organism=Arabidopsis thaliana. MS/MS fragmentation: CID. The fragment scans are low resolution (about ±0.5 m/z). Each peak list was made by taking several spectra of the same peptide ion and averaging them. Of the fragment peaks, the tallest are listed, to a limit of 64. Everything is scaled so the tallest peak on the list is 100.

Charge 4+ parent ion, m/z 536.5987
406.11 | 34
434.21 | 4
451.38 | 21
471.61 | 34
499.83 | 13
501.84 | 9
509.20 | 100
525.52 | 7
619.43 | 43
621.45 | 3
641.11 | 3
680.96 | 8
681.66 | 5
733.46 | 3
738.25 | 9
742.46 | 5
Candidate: [iTRAQ8plex]-EHVIK[iTRAQ8plex]PVIPAK[iTRAQ8plex], 99%
Molecular formula: C79[13C]21H171N24[15N]3O23 | Calculated mass: 2142.3657 Da | Matched intensity: 81% | Backbone bonds with an ion: 5 of 10 | Organism: Arabidopsis thaliana | Order not shown by the fragments: H2-I4, K5-V7, P9-A10
Peak assignments:
* 406.11 = b5³⁺ or a1
* 434.21 = b1
* 451.38 = y1
* 471.61 = b7³⁺
* 509.20 = b8³⁺
* 619.43 = y3
* 680.96 = y7²⁺